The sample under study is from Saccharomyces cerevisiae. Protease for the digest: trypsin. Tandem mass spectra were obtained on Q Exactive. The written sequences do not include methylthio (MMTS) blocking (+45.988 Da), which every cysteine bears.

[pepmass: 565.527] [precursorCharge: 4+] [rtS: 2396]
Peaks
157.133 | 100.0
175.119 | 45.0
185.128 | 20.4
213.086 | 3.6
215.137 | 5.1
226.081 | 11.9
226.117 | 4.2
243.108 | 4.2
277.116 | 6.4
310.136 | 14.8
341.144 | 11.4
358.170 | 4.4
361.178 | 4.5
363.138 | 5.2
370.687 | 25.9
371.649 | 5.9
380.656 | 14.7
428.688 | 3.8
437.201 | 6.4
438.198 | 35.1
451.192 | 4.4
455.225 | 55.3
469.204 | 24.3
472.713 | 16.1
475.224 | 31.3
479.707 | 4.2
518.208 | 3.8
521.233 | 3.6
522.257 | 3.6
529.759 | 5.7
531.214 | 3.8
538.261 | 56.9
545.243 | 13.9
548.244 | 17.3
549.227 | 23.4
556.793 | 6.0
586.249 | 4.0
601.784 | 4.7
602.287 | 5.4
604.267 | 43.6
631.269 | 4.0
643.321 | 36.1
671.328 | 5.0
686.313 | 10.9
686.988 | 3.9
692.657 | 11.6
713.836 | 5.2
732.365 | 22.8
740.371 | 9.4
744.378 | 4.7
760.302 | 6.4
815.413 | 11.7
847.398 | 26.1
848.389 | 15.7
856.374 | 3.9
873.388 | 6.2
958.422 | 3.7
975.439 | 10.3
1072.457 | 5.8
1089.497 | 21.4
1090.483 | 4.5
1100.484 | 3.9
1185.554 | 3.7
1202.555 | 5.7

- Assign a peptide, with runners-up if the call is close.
  AIENHHNQLLNQDKENADR
Conf.: 99%

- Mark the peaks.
  a2: 157.133
y1: 175.119
b2: 185.128
internal NQ: 243.108
y6-NH3²⁺: 358.170
y3: 361.178
b8²⁺: 472.713
y4: 475.224
y8-NH3²⁺: 479.707
internal ENHH: 518.208
y9²⁺: 545.243
b5-NH3: 548.244
y5-H2O: 586.249
y10²⁺: 601.784
y10²⁺ iso1: 602.287
y5: 604.267
y12-NH3²⁺: 713.836
y6: 732.365
y7: 847.398
y8-NH3: 958.422
y8: 975.439
y9-NH3: 1072.457
y9: 1089.497
y10-NH3: 1185.554
y10: 1202.555

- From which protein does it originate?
  Ubiquitin carboxyl-terminal hydrolase 2 (UBP2, Q01476), residues 11 to 29.